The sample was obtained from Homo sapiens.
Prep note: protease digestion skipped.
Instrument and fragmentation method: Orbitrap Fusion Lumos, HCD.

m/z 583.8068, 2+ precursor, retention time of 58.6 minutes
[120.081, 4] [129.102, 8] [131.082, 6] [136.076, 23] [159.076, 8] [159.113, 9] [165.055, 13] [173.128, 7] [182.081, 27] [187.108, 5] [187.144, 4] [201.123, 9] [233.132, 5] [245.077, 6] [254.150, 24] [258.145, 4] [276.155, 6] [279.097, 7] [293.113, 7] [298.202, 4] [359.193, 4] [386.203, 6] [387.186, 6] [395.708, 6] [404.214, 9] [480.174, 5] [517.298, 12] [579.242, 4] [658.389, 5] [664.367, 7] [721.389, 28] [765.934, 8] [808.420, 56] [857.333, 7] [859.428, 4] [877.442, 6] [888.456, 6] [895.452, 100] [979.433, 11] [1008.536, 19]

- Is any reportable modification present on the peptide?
  The answer is no.

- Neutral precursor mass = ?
  Subtract 1.00728 from the m/z and multiply the result by 2: 1165.599 Da.

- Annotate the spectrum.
  276.155 [y2 +EK]; 404.214 [y3 +Q]; 517.298 [y4 +L]; 664.367 [y5 +F]; 721.389 [y6 +G]; 808.420 [y7 +S]; 895.452 [y8 +S]; 1008.536 [y9 +L]; 159.076 [b2 +GT]; 359.193 [b4 +LS]; 129.102 [y1-H2O]; 258.145 [y2-H2O]; 386.203 [y3-H2O]; 387.186 [y3-NH3]; 395.708 [y7-H2O 2+]; 877.442 [y8-H2O]; 254.150 [b3-H2O]; 131.082 [a2]; 173.128 [int LS-CO]; 201.123 [int LS]; 120.081 [Imm-F]

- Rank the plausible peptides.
  GTLSSGFLQEK (prob. 0.99)

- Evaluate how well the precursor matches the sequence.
  m/z calculated: 583.8062. Resulting error: +1.0 ppm.

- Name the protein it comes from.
  CD160 antigen (CD160, O95971), residues 156 to 166.

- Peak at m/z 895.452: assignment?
  m/z 895.452: y8, the last 8 residues (SSGFLQEK), charge 1+.

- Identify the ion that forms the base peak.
  The identity of the m/z 895.452 peak is y8: the last 8 residues (SSGFLQEK), charge 1+.